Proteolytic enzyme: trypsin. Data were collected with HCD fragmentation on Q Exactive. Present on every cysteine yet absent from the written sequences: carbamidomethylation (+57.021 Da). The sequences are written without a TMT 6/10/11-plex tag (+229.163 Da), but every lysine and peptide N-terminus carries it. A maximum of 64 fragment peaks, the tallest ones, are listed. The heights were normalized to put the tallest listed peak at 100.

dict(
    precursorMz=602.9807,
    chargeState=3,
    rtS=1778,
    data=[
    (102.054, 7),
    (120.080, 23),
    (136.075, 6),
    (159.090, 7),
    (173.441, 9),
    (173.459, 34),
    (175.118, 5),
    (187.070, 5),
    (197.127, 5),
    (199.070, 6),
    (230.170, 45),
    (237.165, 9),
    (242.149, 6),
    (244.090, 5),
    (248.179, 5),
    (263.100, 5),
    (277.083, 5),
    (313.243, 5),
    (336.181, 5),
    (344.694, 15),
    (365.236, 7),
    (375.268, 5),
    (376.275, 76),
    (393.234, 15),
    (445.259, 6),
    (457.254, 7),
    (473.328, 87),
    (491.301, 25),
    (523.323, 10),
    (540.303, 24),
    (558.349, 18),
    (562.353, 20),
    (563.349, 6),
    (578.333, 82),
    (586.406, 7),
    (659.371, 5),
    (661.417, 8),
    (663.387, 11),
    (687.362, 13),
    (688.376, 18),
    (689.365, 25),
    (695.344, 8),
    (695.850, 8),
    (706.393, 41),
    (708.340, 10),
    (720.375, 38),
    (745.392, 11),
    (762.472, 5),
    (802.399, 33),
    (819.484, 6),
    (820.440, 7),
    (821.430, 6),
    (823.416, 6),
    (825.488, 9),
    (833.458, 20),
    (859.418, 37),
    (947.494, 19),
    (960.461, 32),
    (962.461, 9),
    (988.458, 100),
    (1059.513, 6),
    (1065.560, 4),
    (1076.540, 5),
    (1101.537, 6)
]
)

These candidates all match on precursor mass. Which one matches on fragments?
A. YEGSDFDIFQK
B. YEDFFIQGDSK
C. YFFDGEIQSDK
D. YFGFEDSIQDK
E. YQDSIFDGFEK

The answer is YFFDGEIQSDK, option C. For the b and y ions, the match counts are 2 for A, 3 for B, 12 for C, 6 for D and 2 for E.

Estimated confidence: confident
Fragment ions:
- b6, 988.458
- y3, 578.333
- y1, 376.275
- whole tag, 230.170
- y4, 706.393
- b5, 859.418
- b4, 802.399
- a6, 960.461
- y2, 491.301
- y4-NH3, 689.365
- b2, 540.303
- imm F, 120.080
- y4-H2O, 688.376
- y4-H2O^2, 344.694
- b1, 393.234
- b3, 687.362
- a1, 365.236
- imm E, 102.054
- b7, 1101.537
- internal IQ, 242.149
- y5, 819.484
- imm Y, 136.075
- internal GE, 187.070
- a3, 659.371
- internal FD, 263.100